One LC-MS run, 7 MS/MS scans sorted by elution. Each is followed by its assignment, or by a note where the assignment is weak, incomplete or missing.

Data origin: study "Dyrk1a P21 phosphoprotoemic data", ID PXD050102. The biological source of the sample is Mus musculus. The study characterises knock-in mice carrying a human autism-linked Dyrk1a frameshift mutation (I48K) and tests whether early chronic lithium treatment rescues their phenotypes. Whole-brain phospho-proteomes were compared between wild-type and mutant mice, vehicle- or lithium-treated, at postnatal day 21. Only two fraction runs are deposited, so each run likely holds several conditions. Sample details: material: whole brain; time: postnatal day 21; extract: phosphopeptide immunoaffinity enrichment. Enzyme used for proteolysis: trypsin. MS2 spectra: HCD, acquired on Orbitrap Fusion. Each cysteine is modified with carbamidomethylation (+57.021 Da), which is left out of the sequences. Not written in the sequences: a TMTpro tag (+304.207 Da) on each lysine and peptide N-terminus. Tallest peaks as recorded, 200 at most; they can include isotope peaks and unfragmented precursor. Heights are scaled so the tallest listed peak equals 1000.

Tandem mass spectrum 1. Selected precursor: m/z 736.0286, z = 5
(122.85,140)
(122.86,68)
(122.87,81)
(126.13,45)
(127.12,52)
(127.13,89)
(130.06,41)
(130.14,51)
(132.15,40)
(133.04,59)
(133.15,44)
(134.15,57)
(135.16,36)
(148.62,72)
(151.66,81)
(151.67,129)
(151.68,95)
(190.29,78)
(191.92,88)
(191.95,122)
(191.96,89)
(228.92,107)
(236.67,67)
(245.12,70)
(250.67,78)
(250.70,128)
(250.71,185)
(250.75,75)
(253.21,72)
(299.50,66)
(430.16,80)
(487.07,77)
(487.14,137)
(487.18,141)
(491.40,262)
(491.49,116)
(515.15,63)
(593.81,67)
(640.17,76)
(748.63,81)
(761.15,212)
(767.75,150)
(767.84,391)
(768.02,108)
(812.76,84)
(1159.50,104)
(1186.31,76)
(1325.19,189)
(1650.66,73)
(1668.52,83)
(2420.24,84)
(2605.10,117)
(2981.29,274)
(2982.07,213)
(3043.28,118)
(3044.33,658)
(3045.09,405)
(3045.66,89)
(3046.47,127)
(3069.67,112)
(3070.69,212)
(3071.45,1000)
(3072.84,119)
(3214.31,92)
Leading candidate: none found
Precursor neutral mass: 3675.107 Da

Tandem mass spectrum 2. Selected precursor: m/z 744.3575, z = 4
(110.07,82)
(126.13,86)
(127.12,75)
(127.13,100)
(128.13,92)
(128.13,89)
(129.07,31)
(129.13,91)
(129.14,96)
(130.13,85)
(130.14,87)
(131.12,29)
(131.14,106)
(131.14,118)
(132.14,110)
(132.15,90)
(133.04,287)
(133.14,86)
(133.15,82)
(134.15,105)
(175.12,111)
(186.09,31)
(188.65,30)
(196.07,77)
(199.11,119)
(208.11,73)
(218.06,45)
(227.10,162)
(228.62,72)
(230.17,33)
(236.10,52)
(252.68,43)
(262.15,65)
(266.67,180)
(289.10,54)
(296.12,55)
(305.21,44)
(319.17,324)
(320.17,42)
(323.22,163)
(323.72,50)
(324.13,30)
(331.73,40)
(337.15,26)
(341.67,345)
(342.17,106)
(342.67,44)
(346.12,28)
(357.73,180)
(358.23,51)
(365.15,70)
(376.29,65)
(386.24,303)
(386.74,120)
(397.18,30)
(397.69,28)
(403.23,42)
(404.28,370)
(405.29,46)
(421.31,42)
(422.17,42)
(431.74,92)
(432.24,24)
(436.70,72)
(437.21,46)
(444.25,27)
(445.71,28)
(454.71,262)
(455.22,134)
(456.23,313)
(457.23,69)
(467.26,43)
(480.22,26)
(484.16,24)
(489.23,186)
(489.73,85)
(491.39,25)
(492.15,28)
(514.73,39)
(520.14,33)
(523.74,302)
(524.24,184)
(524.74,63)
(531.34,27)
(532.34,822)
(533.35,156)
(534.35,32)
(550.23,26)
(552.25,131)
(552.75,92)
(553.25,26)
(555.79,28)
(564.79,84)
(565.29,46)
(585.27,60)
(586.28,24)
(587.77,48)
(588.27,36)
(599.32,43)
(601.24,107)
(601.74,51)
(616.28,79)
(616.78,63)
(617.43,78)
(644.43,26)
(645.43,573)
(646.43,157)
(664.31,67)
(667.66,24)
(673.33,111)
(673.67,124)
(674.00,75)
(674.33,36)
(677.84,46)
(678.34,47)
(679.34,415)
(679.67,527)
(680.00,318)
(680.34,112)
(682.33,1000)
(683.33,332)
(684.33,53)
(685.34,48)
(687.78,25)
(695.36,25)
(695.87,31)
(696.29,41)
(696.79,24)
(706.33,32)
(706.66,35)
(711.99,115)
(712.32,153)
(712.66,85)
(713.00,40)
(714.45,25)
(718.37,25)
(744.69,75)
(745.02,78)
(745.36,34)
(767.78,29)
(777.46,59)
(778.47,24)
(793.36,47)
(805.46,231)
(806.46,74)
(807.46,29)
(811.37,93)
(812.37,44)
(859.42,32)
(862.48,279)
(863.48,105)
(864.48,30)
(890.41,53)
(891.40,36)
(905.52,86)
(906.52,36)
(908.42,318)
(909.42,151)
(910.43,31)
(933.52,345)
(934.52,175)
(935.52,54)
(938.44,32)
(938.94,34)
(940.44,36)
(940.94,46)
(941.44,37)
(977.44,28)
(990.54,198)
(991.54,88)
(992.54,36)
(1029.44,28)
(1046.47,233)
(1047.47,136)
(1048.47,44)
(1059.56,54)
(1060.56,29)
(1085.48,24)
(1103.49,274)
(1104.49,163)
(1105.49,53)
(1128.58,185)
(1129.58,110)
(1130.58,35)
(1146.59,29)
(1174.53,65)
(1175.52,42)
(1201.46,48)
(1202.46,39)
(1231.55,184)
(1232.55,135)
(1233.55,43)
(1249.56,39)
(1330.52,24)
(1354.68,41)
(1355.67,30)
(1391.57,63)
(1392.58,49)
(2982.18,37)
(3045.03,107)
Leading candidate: no peptide assigned
Precursor neutral mass: 2973.401 Da

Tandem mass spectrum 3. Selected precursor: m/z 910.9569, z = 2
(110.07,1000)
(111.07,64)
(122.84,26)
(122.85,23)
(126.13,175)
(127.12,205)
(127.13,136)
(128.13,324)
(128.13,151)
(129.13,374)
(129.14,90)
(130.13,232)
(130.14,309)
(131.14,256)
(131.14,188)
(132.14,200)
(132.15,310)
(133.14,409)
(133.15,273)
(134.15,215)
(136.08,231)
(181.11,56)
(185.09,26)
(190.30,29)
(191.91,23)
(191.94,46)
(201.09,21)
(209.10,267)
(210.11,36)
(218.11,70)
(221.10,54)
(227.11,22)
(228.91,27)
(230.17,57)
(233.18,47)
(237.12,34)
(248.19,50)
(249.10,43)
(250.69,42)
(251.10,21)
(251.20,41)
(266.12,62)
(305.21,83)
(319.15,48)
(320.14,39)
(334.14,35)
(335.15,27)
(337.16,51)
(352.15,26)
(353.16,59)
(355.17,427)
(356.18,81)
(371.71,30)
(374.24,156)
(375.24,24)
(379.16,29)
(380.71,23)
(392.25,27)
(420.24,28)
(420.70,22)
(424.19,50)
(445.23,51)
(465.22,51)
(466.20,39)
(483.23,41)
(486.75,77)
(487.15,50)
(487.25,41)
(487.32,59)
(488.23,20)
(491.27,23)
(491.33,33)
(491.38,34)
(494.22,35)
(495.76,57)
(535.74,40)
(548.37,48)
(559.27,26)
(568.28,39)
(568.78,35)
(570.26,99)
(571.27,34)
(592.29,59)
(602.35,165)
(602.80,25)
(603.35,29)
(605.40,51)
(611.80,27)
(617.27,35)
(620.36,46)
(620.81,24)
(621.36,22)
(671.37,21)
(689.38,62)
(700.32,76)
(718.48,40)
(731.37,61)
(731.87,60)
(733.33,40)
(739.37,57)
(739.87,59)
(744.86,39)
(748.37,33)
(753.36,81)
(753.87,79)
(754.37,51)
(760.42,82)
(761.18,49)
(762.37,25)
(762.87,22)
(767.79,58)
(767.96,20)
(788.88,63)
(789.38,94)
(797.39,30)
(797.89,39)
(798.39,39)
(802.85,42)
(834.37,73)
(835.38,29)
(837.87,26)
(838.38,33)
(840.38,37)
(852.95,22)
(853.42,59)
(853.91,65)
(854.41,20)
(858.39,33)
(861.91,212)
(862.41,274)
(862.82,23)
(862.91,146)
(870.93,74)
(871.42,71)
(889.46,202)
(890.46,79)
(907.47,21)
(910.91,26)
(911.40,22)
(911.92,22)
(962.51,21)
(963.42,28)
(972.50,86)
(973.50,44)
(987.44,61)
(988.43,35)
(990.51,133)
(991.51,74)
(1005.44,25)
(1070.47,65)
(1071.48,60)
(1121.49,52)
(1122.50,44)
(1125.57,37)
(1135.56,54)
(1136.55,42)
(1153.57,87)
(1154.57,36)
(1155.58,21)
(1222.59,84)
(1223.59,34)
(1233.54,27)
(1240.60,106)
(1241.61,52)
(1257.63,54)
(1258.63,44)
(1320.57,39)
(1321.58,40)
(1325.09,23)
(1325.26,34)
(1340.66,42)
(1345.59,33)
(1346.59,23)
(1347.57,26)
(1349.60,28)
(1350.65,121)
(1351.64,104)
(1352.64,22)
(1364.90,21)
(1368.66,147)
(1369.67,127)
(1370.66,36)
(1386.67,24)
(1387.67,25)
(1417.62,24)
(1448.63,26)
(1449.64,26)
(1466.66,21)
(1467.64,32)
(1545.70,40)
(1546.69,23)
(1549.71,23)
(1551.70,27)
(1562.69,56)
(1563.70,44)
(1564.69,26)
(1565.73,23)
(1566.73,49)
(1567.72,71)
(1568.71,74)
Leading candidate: unassigned
Precursor neutral mass: 1819.899 Da

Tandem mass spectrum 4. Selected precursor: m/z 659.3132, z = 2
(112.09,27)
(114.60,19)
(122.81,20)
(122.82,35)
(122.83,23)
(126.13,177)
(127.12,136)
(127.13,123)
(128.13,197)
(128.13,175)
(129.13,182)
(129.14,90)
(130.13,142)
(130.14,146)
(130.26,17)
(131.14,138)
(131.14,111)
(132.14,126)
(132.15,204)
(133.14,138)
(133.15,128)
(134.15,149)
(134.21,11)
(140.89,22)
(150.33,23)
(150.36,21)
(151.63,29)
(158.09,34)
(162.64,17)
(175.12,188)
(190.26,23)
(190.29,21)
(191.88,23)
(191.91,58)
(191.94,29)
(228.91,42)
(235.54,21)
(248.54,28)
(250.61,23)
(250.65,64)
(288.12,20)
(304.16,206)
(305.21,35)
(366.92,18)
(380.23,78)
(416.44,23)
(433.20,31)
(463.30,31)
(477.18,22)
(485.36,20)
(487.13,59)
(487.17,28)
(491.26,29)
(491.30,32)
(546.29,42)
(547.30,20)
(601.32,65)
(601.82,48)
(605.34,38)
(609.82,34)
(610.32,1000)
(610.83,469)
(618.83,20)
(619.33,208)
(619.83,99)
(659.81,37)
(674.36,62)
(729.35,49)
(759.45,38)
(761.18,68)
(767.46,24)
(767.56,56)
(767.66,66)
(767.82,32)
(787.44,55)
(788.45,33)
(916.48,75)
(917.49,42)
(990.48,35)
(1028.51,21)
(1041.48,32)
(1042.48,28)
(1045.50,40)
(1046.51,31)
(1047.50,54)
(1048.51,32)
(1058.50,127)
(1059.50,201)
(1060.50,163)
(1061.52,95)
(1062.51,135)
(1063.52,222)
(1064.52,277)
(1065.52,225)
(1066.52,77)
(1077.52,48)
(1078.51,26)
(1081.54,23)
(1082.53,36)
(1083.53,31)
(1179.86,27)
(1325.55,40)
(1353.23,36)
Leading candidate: WNS[Phospho]IEER (95%)
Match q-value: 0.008
Organism: Mus musculus
Precursor neutral mass: 1316.612 Da
Explained peaks: 112.09 is imm R-NH3, 126.13 is reporter ion, 127.12 is reporter ion, 127.13 is reporter ion, 128.13 is reporter ion, 128.13 is reporter ion, 129.13 is reporter ion, 129.14 is reporter ion, 130.13 is reporter ion, 130.14 is reporter ion, 131.14 is reporter ion, 131.14 is reporter ion, 132.14 is reporter ion, 132.15 is reporter ion, 133.14 is reporter ion, 133.15 is reporter ion, 134.15 is reporter ion, 158.09 is y1-NH3, 175.12 is y1, 304.16 is y2, 305.21 is tag ion, 433.20 is y3, 463.30 is a1, 546.29 is y4, 547.30 is y4 M+1, 605.34 is b2, 610.32 is parent-H3PO4++, 610.83 is parent-H3PO4++ M+1, 674.36 is b3-H3PO4, 729.35 is y6-H3PO4, 787.44 is b4-H3PO4, 788.45 is b4-H3PO4 M+1, 916.48 is b5-H3PO4, 917.49 is b5-H3PO4 M+1

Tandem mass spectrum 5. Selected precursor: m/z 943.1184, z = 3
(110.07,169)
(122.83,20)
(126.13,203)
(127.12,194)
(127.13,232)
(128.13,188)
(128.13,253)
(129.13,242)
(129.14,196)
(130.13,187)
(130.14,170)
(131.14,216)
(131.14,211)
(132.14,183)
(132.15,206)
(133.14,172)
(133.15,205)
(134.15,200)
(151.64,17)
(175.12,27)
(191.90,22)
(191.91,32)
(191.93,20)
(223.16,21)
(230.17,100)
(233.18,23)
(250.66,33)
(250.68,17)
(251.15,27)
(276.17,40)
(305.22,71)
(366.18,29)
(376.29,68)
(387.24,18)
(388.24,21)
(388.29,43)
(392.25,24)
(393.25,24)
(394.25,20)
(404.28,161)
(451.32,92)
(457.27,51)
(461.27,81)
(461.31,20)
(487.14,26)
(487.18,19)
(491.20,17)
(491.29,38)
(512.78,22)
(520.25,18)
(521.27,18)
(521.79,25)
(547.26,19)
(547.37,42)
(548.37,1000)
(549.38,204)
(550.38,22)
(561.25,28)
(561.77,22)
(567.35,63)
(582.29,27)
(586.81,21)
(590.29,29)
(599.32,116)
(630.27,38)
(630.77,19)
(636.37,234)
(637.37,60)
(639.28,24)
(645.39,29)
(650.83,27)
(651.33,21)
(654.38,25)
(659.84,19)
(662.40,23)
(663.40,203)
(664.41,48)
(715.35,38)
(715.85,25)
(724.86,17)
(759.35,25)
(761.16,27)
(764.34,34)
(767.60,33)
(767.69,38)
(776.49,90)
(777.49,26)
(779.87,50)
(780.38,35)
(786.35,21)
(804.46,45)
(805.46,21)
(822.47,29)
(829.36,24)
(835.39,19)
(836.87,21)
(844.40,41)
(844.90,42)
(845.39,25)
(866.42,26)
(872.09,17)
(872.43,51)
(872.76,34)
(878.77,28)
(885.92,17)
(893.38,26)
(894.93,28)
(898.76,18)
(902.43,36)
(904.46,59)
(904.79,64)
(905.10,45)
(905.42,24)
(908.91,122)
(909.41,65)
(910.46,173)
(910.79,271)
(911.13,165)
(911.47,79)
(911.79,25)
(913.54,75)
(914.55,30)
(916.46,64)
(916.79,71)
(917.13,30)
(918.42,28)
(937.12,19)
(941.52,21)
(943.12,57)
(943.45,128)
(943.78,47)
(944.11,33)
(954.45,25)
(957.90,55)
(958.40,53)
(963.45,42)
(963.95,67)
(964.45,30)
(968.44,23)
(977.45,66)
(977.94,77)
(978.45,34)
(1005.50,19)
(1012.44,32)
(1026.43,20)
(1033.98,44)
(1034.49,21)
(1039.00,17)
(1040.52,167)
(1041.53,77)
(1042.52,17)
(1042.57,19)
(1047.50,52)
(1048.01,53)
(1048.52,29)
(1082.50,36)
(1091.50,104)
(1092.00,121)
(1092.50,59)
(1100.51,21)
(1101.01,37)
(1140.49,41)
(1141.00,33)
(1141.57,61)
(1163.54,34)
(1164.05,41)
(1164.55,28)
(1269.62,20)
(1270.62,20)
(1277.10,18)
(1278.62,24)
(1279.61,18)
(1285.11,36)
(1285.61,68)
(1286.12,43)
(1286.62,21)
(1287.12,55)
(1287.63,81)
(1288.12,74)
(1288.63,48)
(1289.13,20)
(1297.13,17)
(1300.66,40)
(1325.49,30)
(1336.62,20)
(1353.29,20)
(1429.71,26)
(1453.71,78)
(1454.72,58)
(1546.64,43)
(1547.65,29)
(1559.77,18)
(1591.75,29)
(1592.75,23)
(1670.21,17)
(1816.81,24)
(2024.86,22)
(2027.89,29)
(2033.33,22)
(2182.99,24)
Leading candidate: VYS[Phospho]PAHTEEEEEEHLDPK (99%)
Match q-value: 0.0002
Organism: Mus musculus
Precursor neutral mass: 2826.333 Da
Explained peaks: 110.07 is imm H, 126.13 is reporter ion, 127.12 is reporter ion, 127.13 is reporter ion, 128.13 is reporter ion, 128.13 is reporter ion, 129.13 is reporter ion, 129.14 is reporter ion, 130.13 is reporter ion, 130.14 is reporter ion, 131.14 is reporter ion, 131.14 is reporter ion, 132.14 is reporter ion, 132.15 is reporter ion, 133.14 is reporter ion, 133.15 is reporter ion, 134.15 is reporter ion, 223.16 is int HL-CO, 251.15 is int HL, 305.22 is tag ion, 366.18 is int HLD, 376.29 is a1, 404.28 is b1, 451.32 is y1, 457.27 is y5++, 512.78 is y6-H2O++, 520.25 is b6++, 521.79 is y6++, 548.37 is y2, 549.38 is y2 M+1, 550.38 is y2 M+2, 561.77 is b7-H2O++, 567.35 is b2, 636.37 is b3-H3PO4, 637.37 is b3-H3PO4 M+1, 645.39 is y3-H2O, 650.83 is y8++, 651.33 is y8++ M+1, 663.40 is y3, 664.41 is y3 M+1, 715.35 is y9++, 715.85 is y9++ M+1, 764.34 is b10++, 776.49 is y4, 777.49 is y4 M+1, 779.87 is y10++, 780.38 is y10++ M+1, 804.46 is b5-H3PO4, 805.46 is b5-H3PO4 M+1, 835.39 is y11-H2O++, 844.40 is y11++, 844.90 is y11++ M+1, 885.92 is y12-H2O++, 893.38 is b12++, 894.93 is y12++, 902.43 is b5, 908.91 is b13-H3PO4++, 909.41 is b13-H3PO4++ M+1, 910.46 is parent-H3PO4+++, 910.79 is parent-H3PO4+++ M+1, 911.13 is parent-H3PO4+++ M+2, 911.47 is parent-H3PO4+++ M+3, 913.54 is y5, 914.55 is y5 M+1, 937.12 is parent-H2O+++, 941.52 is b6-H3PO4, 943.12 is parent+++, 943.45 is parent+++ M+1, 954.45 is y13-H2O++, 957.90 is b13++, 958.40 is b13++ M+1, 963.45 is y13++, 963.95 is y13++ M+1, 964.45 is y13++ M+2, 977.45 is b14-H3PO4++, 977.94 is b14-H3PO4++ M+1, 978.45 is b14-H3PO4++ M+2, 1026.43 is b14++, 1033.98 is b15-H3PO4++, 1039.00 is y15-NH3++, 1042.57 is y6, 1047.50 is y15++, 1048.01 is y15++ M+1, 1048.52 is y15++ M+2, 1091.50 is b16-H3PO4++, 1092.00 is b16-H3PO4++ M+1, 1092.50 is b16-H3PO4++ M+2, 1140.49 is b16++, 1163.54 is y17-H3PO4++, 1164.05 is y17-H3PO4++ M+1, 1164.55 is y17-H3PO4++ M+2, 1300.66 is y8, 1429.71 is y9, 1816.81 is b13-H3PO4

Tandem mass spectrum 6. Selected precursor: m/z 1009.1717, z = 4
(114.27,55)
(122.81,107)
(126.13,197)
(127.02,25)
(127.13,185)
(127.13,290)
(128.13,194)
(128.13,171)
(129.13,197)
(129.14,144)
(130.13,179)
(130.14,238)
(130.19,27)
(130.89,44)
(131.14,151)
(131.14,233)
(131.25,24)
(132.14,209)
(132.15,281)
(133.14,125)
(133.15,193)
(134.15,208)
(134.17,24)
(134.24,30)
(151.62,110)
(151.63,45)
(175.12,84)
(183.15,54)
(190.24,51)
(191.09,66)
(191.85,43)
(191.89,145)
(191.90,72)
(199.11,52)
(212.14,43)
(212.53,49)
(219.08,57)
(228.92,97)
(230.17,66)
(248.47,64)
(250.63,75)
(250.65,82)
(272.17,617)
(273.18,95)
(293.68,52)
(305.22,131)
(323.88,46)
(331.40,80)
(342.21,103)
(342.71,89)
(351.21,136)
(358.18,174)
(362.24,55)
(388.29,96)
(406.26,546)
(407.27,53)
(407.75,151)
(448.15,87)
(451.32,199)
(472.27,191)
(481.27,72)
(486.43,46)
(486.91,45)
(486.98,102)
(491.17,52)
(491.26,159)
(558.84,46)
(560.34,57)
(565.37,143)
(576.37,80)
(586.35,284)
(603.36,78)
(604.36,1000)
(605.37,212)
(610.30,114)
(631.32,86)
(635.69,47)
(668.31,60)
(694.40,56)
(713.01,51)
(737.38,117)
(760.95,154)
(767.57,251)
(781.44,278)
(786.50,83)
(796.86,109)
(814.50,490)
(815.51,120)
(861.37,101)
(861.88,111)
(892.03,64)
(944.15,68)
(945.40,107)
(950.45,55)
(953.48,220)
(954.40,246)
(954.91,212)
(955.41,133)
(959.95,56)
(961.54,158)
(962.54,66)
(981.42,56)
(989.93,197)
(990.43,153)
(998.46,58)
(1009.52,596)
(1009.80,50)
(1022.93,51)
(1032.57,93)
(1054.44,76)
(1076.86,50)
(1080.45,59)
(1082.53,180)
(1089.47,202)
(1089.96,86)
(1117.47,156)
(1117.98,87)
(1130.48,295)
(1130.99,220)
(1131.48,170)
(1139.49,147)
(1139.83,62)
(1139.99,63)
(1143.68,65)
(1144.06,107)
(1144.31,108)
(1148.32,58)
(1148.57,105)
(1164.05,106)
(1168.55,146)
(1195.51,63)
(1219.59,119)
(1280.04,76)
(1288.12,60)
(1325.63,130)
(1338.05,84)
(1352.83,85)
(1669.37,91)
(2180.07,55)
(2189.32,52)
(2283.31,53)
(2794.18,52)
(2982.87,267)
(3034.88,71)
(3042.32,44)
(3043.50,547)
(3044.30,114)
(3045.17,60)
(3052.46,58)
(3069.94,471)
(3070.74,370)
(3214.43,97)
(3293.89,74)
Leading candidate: TPTPLM[Oxidation]ANDS[Phospho]TETS[Phospho]EAGEEEEDHEGDSENK (45%); else TPTPLM[Oxidation]ANDST[Phospho]ETS[Phospho]EAGEEEEDHEGDSENK (20%); else TPTPLM[Oxidation]ANDS[Phospho]TET[Phospho]SEAGEEEEDHEGDSENK (15%); else TPTPLM[Oxidation]ANDST[Phospho]ET[Phospho]SEAGEEEEDHEGDSENK (5%)
The fragments leave the site open.
Precursor neutral mass: 4032.658 Da
Explained peaks (best match): 126.13 is reporter ion, 127.13 is reporter ion, 127.13 is reporter ion, 128.13 is reporter ion, 128.13 is reporter ion, 129.13 is reporter ion, 129.14 is reporter ion, 130.13 is reporter ion, 130.14 is reporter ion, 131.14 is reporter ion, 131.14 is reporter ion, 132.14 is reporter ion, 132.15 is reporter ion, 133.14 is reporter ion, 133.15 is reporter ion, 134.15 is reporter ion, 305.22 is tag ion, 358.18 is int PLM[Oxidation], 406.26 is b1, 407.27 is b1 M+1, 448.15 is int M[Oxidation]AND, 451.32 is y1, 565.37 is y2, 576.37 is a3, 586.35 is b3-H2O, 604.36 is b3, 605.37 is b3 M+1, 610.30 is y8++, 694.40 is y3, 781.44 is y4, 786.50 is a5, 796.86 is y11++, 814.50 is b5, 815.51 is b5 M+1, 861.37 is y12++, 861.88 is y12++ M+1, 945.40 is y14-H2O++, 953.48 is y6, 954.40 is y14++, 954.91 is y14++ M+1, 955.41 is y14++ M+2, 961.54 is b6, 962.54 is b6 M+1, 981.42 is y15-NH3++, 989.93 is y15++, 990.43 is y15++ M+1, 1032.57 is b7, 1054.44 is y16++, 1082.53 is y7, 1139.49 is y18-H3PO4++, 1139.99 is y18-H3PO4++ M+1, 1219.59 is y8

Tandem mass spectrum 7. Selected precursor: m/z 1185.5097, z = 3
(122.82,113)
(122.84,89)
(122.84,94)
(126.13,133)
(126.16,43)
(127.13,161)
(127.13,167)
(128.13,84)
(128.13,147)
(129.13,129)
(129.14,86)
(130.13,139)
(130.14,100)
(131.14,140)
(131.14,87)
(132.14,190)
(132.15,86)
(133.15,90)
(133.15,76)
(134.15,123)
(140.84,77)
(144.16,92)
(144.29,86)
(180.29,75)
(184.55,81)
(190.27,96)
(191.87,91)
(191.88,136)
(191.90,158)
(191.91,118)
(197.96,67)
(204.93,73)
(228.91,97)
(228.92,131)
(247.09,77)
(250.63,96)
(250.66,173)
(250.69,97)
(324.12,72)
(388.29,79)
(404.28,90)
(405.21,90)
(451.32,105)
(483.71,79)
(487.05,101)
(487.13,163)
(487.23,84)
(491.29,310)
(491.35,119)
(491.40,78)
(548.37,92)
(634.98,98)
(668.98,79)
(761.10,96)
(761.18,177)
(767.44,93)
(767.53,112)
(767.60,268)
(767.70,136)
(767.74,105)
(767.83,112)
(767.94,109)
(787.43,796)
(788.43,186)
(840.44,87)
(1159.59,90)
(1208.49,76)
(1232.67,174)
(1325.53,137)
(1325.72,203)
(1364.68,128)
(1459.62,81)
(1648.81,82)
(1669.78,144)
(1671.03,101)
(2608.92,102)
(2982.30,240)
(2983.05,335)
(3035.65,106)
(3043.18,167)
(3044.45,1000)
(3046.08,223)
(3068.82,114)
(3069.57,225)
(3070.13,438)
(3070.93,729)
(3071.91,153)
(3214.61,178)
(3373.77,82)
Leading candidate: no peptide assigned
Precursor neutral mass: 3553.507 Da